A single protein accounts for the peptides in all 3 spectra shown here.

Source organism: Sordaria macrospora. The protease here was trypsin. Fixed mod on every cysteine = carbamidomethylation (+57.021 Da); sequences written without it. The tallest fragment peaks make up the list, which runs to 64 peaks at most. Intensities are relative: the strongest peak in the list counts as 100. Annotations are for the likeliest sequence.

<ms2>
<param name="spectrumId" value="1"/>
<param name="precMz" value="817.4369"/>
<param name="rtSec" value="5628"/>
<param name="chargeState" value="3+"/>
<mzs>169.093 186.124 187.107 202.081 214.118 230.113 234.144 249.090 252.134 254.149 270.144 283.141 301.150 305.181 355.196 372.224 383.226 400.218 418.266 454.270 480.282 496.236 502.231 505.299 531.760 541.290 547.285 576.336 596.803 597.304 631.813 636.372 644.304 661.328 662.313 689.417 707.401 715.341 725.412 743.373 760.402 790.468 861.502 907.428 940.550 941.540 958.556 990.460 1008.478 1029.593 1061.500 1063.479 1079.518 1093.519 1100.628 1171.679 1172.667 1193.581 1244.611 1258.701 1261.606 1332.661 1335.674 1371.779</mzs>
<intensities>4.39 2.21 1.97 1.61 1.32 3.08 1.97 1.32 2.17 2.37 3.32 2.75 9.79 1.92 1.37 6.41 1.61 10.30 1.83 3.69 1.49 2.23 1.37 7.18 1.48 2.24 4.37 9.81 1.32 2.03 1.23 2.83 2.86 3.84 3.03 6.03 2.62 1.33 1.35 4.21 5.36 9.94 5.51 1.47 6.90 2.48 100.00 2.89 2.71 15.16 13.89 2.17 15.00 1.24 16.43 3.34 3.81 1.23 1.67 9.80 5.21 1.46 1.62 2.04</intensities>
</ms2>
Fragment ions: 186.124 internal NV-CO, 187.107 b2, 202.081 internal SN, 214.118 internal NV, 230.113 internal SAA, 234.144 y2, 249.090 internal M(+15.99)T, 252.134 internal PAT-H2O, 270.144 internal PAT, 283.141 b3-H2O, 301.150 b3, 305.181 y3, 372.224 a4, 383.226 internal PATL, 400.218 b4, 418.266 y4, 505.299 y5, 547.285 b5, 576.336 y6, 644.304 b6-NH3, 661.328 b6, 689.417 y7, 743.373 b7-NH3, 760.402 b7, 790.468 y8, 861.502 y9, 907.428 b8, 940.550 y10-H2O, 941.540 y10-NH3, 958.556 y10, 990.460 b9-H2O, 1008.478 b9, 1029.593 y11, 1061.500 b10-H2O, 1079.518 b10, 1100.628 y12, 1171.679 y13, 1258.701 y14, 1261.606 b12-H2O, 1332.661 b13-H2O, 1371.779 y15
Top hit: VSNVFNVM(+15.99)TALSAAAPATLASLASK (confidence 99%)

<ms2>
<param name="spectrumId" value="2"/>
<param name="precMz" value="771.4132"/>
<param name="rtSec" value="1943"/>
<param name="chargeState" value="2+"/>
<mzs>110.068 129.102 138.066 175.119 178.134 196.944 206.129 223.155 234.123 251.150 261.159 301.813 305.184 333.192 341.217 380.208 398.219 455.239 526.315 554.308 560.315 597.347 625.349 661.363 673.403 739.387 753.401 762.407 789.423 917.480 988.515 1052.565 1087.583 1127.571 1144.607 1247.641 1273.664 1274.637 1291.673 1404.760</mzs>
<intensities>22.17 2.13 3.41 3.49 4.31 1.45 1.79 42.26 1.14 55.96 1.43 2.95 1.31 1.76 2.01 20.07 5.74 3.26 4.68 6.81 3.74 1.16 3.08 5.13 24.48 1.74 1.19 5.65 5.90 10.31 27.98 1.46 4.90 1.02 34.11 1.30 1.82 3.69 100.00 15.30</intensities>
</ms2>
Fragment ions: 175.119 y1, 223.155 a2, 251.150 b2, 261.159 internal LF, 380.208 b3-H2O, 398.219 b3, 455.239 b4, 526.315 a5, 554.308 b5, 560.315 y5, 597.347 a6, 625.349 b6, 661.363 y6, 753.401 b7, 762.407 prec-H2O++, 789.423 y7, 917.480 y8, 988.515 y9, 1087.583 y10, 1127.571 y11-NH3, 1144.607 y11, 1273.664 y12-H2O, 1274.637 y12-NH3, 1291.673 y12, 1404.760 y13
Top hit: HLFGVAQQTGTNIR (confidence 99%)

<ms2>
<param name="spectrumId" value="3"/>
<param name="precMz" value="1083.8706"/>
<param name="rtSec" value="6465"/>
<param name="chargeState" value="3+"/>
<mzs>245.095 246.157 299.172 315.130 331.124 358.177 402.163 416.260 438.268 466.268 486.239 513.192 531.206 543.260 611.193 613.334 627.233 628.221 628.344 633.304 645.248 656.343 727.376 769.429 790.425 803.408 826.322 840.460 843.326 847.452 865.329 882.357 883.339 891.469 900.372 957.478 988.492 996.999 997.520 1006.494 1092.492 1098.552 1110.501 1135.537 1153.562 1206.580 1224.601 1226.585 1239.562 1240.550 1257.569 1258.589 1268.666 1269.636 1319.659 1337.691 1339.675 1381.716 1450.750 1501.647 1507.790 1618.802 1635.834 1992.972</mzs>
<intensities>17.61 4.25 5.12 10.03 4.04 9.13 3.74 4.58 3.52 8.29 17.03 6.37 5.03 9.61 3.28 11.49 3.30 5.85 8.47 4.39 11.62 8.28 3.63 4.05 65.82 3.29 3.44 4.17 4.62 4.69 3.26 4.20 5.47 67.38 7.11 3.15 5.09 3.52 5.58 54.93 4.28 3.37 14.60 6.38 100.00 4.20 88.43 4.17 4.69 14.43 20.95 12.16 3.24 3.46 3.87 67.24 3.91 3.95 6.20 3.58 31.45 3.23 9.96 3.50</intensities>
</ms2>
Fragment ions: 245.095 internal PM(+15.99), 246.157 y2, 299.172 internal IQG, 315.130 b3, 331.124 internal SEN, 358.177 internal PM(+15.99)I, 402.163 b4, 416.260 y4, 466.268 internal PTGPI, 486.239 internal PM(+15.99)IQ, 513.192 b5-H2O, 531.206 b5, 543.260 internal PM(+15.99)IQG, 613.334 internal PTGPIF, 627.233 b6-H2O, 628.221 b6-NH3, 645.248 b6, 656.343 internal PM(+15.99)IQGI, 790.425 y7, 826.322 b8-NH3, 882.357 b9-H2O, 883.339 b9-NH3, 891.469 y8, 900.372 b9, 988.492 y9-H2O, 996.999 y18++, 1006.494 y9, 1092.492 b11-H2O, 1110.501 b11, 1135.537 y10-H2O, 1153.562 y10, 1206.580 y11-H2O, 1224.601 y11, 1239.562 b12-H2O, 1240.550 b12-NH3, 1257.569 b12, 1319.659 y12-H2O, 1337.691 y12, 1450.750 y13, 1501.647 b14, 1507.790 y14, 1618.802 y15-NH3, 1635.834 y15
Top hit: NAESENPTGPIFPM(+15.99)IQGILAFDTPYNGLAR (confidence 99%)

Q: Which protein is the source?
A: DUF676 domain-containing protein (SMACR_07853, A0A8S8ZFI6).

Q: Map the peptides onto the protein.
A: NAESENPTGPIFPMIQGILAFDTPYNGLAR (117-146), VSNVFNVMTALSAAAPATLASLASK (160-184), HLFGVAQQTGTNIR (508-521).

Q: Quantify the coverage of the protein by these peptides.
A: Of 629 residues, they cover 69 (11%).